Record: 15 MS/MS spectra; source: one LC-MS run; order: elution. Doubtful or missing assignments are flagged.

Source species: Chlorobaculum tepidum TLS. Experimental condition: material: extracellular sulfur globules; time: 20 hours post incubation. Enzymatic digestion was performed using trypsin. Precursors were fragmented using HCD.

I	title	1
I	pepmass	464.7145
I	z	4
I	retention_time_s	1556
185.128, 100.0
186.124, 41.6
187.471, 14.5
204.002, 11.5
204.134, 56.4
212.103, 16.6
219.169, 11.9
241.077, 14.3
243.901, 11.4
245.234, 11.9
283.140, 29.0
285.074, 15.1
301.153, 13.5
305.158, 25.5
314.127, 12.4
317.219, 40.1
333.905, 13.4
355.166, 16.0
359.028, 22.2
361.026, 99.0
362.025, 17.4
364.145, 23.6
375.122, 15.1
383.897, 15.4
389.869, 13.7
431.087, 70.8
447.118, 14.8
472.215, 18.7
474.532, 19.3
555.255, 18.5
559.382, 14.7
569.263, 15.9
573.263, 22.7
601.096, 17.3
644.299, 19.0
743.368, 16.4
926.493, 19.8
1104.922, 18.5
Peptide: no peptide assigned

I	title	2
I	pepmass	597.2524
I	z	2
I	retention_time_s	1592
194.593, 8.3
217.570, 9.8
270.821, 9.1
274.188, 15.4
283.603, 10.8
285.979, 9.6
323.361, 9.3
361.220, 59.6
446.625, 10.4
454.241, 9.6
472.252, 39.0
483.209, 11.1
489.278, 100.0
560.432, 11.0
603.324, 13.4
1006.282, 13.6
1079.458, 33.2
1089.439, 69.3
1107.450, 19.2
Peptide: no reliable match

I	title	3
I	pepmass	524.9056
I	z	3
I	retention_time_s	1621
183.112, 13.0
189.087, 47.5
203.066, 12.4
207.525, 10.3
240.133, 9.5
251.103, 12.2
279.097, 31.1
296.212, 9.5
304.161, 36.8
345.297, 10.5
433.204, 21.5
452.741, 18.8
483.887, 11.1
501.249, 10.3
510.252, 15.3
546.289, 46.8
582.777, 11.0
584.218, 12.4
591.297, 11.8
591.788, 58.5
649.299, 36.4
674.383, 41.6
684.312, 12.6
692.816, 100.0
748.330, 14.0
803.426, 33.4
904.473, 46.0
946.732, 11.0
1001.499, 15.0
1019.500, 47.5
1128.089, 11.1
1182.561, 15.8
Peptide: no peptide assigned

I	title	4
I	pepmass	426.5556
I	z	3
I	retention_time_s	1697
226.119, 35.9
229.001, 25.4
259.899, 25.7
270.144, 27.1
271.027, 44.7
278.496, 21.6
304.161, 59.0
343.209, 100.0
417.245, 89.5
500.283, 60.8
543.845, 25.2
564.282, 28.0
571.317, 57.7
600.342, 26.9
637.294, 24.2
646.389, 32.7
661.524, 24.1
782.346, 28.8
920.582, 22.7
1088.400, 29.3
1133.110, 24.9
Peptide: unidentified

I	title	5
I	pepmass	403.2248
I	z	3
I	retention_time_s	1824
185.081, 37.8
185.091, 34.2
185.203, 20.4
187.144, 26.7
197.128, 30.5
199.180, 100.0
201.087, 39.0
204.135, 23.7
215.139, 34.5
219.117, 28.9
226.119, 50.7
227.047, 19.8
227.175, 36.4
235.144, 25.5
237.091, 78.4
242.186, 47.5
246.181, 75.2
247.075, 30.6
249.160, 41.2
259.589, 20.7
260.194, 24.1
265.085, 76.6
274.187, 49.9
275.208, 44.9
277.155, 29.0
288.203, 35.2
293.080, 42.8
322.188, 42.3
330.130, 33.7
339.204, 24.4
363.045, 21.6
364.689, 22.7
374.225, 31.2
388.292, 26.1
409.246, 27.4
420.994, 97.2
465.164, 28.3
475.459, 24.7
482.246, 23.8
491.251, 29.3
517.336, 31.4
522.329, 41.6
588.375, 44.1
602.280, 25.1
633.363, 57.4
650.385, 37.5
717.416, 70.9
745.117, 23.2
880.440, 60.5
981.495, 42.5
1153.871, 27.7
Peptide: none found

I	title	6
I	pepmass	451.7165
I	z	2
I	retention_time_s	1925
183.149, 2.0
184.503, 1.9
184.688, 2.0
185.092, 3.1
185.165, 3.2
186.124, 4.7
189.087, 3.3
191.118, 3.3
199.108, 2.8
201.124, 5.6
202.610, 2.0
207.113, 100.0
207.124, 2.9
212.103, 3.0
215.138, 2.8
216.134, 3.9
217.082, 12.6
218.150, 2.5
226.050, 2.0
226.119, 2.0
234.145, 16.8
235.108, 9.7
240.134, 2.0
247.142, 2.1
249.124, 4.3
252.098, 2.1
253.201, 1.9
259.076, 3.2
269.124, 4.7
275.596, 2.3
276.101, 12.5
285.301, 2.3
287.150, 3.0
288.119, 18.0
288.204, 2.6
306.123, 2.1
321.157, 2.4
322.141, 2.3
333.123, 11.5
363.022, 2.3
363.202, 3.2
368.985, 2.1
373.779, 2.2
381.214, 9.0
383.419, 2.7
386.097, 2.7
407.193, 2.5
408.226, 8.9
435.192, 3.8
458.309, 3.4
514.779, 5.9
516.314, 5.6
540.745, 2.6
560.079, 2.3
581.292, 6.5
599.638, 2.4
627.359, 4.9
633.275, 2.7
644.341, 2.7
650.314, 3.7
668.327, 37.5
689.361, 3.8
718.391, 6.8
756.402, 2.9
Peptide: unknown

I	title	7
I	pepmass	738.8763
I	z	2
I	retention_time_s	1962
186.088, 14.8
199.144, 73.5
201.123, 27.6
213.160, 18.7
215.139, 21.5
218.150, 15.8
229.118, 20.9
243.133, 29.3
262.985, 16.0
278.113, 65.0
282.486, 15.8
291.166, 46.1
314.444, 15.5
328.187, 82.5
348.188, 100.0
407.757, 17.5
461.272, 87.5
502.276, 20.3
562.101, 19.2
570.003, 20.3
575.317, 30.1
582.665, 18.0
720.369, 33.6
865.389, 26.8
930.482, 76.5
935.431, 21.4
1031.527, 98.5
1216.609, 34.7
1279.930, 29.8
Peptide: none found

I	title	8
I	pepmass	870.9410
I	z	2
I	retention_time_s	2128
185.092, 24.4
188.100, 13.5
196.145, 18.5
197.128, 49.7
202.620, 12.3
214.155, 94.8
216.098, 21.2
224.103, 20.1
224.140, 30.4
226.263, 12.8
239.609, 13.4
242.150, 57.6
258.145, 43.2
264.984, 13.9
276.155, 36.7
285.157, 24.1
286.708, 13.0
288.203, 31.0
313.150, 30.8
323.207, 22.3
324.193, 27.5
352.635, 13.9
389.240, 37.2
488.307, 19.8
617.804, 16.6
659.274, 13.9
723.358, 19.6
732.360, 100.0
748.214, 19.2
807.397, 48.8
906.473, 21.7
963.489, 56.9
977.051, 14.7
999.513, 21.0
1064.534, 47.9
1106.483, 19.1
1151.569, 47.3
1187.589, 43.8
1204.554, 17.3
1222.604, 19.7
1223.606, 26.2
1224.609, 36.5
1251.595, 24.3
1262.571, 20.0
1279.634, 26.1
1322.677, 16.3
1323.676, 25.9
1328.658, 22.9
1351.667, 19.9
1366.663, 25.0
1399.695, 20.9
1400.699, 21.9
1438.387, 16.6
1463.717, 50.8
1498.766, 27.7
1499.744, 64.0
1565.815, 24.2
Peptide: unassigned

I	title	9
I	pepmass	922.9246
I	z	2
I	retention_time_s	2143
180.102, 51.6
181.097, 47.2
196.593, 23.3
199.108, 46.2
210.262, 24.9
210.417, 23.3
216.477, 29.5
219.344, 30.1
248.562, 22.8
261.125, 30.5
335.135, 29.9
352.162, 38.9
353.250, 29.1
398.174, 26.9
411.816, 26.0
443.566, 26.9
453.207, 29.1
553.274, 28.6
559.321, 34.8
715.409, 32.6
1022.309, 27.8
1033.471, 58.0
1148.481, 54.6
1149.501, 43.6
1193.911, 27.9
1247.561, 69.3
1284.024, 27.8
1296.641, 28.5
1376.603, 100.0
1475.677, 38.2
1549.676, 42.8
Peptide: unknown

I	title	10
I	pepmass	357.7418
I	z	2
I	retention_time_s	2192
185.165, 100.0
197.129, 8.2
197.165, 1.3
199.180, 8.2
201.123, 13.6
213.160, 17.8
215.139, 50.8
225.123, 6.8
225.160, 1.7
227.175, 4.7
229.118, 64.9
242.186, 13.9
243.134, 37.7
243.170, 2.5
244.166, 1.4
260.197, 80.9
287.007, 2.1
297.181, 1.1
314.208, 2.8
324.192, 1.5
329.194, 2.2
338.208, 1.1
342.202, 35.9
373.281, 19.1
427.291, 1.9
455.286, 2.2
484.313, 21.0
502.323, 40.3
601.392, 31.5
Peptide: unknown

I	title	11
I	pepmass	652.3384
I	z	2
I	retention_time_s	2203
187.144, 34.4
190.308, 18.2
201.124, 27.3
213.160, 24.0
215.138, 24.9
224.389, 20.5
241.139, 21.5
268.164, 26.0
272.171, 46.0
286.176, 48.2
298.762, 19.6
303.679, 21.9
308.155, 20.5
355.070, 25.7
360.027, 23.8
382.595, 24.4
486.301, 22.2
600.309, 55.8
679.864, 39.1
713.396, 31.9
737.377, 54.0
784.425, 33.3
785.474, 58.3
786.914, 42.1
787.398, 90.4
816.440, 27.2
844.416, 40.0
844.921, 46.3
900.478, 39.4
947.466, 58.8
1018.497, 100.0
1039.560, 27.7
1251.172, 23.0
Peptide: not identified

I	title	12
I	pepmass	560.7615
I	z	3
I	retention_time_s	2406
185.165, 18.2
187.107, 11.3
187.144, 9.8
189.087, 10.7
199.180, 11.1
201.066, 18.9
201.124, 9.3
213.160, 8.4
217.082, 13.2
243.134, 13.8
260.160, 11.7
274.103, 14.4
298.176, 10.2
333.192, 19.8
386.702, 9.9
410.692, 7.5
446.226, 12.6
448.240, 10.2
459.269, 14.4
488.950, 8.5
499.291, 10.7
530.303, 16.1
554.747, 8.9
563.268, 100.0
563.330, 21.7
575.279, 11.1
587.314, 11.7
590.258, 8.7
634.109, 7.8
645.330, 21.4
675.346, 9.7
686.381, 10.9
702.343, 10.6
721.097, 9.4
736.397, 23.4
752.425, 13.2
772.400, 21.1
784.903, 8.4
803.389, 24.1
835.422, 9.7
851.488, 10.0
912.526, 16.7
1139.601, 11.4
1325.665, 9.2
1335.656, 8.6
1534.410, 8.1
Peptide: not identified

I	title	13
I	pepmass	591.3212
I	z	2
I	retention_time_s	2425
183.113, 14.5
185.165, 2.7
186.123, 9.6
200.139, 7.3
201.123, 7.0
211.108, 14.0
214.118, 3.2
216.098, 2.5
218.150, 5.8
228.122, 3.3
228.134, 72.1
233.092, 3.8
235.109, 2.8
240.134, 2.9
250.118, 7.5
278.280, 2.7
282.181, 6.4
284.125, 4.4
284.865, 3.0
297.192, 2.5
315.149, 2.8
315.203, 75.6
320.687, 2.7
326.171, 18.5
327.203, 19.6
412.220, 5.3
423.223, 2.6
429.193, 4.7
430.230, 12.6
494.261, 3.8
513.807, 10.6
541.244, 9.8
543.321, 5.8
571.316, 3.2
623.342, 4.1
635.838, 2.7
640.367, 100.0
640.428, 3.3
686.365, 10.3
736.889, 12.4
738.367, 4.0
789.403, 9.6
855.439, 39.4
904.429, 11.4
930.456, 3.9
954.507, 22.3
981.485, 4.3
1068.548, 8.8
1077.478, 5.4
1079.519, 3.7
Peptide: not identified

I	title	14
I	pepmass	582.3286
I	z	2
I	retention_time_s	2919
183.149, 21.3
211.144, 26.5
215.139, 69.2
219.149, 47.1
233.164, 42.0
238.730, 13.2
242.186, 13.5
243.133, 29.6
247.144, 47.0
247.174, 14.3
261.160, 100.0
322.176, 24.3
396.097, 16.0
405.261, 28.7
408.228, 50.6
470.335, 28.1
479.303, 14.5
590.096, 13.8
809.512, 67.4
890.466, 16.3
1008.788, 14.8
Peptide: unidentified

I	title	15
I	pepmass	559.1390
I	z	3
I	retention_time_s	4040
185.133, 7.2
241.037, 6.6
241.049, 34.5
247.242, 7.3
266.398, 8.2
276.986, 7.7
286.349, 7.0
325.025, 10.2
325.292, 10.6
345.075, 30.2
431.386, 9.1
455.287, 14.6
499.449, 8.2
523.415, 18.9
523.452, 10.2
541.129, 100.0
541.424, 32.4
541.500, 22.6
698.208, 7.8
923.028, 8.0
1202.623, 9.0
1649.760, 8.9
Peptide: none found